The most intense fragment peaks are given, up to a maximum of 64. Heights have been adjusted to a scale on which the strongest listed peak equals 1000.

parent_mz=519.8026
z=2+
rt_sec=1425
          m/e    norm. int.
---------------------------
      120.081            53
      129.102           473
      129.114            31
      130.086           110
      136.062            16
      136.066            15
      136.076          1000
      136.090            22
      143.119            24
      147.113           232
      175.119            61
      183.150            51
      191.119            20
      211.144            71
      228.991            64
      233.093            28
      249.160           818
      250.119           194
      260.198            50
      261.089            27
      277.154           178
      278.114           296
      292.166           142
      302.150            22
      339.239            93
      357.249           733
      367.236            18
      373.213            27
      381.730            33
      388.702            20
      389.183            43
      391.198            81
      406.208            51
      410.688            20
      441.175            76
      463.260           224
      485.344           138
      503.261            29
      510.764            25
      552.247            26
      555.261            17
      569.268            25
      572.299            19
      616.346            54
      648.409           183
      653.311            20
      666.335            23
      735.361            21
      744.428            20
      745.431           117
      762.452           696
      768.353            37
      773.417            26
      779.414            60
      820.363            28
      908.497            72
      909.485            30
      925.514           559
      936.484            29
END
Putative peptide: IYNYKPLK, probability 0.99
Error: -0.3 ppm | Matched intensity: 89% | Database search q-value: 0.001 | Measured neutral mass: 1037.591 Da
Explained peaks: 147.11 y1 +K, 260.20 y2 +L, 357.25 y3 +P, 485.34 y4 +K, 648.41 y5 +Y, 762.45 y6 +N, 381.73 y6^2, 925.51 y7 +Y, 463.26 y7^2, 277.15 b2 +IY, 391.20 b3 +N, 779.41 b6 +YKP, 129.10 y1-H2O, 130.09 y1-NH3, 339.24 y3-H2O, 745.43 y6-NH3, 373.21 y6-NH3^2, 908.50 y7-NH3, 249.16 a2, 183.15 int PL-CO, 211.14 int PL, 250.12 int YN-CO, 278.11 int YN, 292.17 int YK, 406.21 int NYK, 441.18 int YNY, 503.26 int NYKP, 569.27 int YNYK, 136.08 imm. Y

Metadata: Conditions of this sample: organism: Metallosphaera javensis and Candidatus Micrarchaeota ARM-1; material: whole cells; treatment: co-culture with symbiont ARM-1. Cleaved with trypsin. Note that the data were acquired on Orbitrap Exploris 480 with HCD fragmentation.